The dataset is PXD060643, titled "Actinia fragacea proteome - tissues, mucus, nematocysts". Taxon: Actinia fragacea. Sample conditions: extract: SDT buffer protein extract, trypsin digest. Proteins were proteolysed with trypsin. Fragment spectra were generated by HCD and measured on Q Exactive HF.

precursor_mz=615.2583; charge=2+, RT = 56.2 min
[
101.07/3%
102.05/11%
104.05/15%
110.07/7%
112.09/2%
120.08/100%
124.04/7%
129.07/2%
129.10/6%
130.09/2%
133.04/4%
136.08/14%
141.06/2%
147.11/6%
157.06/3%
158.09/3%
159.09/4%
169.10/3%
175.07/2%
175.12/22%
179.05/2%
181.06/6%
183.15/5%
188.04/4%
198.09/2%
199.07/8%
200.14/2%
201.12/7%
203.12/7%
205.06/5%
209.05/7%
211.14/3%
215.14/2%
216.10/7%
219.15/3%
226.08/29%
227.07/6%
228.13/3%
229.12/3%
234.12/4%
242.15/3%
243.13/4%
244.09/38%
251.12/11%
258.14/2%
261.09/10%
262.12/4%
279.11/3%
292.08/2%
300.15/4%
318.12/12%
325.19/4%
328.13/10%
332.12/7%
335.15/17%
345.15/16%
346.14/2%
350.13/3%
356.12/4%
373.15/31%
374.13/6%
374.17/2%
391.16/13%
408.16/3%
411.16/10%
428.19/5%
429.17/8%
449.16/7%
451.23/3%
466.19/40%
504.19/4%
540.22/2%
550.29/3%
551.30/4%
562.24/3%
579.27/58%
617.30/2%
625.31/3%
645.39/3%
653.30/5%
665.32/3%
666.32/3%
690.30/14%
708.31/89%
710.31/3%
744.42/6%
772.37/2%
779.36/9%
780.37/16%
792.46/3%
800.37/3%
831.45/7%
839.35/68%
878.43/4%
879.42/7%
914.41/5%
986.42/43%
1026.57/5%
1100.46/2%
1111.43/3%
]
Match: ENFMELMC[Carbamidomethyl]R
Estimated confidence: 0.99
Elemental formula: C50H80N14O16S3
Precursor mass error: -1.5 ppm
Explained intensity: 69%
Protein: Calmodulin-like protein 12 (LOC116305655, A0A6P8IVY0)
Residues: 248-256
Termini: one end was not made by the enzyme
Order not fixed by the main ion series: none
Interpreted peaks: 175.12 y1+ | 335.15 y2+ | 466.19 y3+ | 579.27 y4+ | 708.31 y5+ | 839.35 y6+ | 986.42 y7+ | 1100.46 y8+ | 244.09 b2+ | 391.16 b3+ | 158.09 y1-NH3+ | 318.12 y2-NH3+ | 449.16 y3-NH3+ | 562.24 y4-NH3+ | 690.30 y5-H2O+ | 226.08 b2-H2O+ | 227.07 b2-NH3+ | 373.15 b3-H2O+ | 374.13 b3-NH3+ | 504.19 b4-H2O+ | 102.05 a1+ | 216.10 a2+ | 215.14 int(EL-CO) | 234.12 int(NF-CO) | 243.13 int(EL) | 251.12 int(FM-CO) | 261.09 int(ME) | 262.12 int(NF) | 279.11 int(FM) | 292.08 int(MC[Carbamidomethyl]) | 374.17 int(MEL) | 408.16 int(FME) | 104.05 imm M | 112.09 imm R-NH3 | 120.08 imm F | 133.04 imm C(cam)